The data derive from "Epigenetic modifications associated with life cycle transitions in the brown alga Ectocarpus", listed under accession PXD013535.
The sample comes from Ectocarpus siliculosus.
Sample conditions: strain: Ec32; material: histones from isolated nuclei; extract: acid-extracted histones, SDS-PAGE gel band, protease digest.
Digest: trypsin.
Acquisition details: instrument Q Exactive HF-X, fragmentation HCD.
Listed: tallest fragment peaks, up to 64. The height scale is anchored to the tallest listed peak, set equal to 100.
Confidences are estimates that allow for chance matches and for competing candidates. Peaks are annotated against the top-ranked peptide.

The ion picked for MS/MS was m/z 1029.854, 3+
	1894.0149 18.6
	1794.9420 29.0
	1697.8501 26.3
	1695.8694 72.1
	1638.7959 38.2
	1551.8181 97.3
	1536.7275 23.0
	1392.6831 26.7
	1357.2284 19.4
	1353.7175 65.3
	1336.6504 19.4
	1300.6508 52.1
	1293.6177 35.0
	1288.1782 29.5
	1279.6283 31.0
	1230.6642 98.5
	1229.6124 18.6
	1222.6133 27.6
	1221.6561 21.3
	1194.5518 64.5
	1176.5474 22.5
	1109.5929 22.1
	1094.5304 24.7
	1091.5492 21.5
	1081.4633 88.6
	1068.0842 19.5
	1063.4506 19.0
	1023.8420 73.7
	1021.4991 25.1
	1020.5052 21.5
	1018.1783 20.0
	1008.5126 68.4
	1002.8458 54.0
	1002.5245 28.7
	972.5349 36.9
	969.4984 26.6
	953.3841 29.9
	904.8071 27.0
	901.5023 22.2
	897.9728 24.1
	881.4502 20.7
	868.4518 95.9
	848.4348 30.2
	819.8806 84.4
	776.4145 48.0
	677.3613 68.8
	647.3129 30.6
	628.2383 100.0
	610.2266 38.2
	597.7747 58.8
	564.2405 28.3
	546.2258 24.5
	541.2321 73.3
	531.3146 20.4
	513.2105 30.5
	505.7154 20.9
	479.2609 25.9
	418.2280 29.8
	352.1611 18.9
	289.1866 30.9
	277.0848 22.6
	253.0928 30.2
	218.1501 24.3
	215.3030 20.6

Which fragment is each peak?
218.1501	y_2
289.1866	y_3
418.2280	y_4
531.3146	y_5
901.5023	y_8
972.5349	y_9
1109.5929	y_10
1353.7175	y_12
677.3613	y_12^2+
1551.8181	y_14
776.4145	y_14^2+
1695.8694	y_16
848.4348	y_16^2+
1794.9420	y_17
897.9728	y_17^2+
1894.0149	y_18
1068.0842	y_21^2+
1230.6642	y_24^2+
1288.1782	y_25^2+
904.8071	y_26^3+
277.0848	b_2
513.2105	b_4
628.2383	b_5
505.7154	b_9^2+
1081.4633	b_10
541.2321	b_10^2+
1194.5518	b_11
597.7747	b_11^2+
1293.6177	b_12
647.3129	b_12^2+
1392.6831	b_13
1536.7275	b_15
1221.6561	y_24-H2O^2+
564.2405	b_5-CH4SO
610.2266	b_5-H2O
1063.4506	b_10-H2O
1176.5474	b_11-H2O
1229.6124	b_12-CH4SO
1023.8420	precursor-H2O^3+
253.0928	HD internal
352.1611	VHD internal

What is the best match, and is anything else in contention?
EM[Oxidation]VHDPEVGAIVVGSPTPFHAEQIIEAAK (confidence 0.99)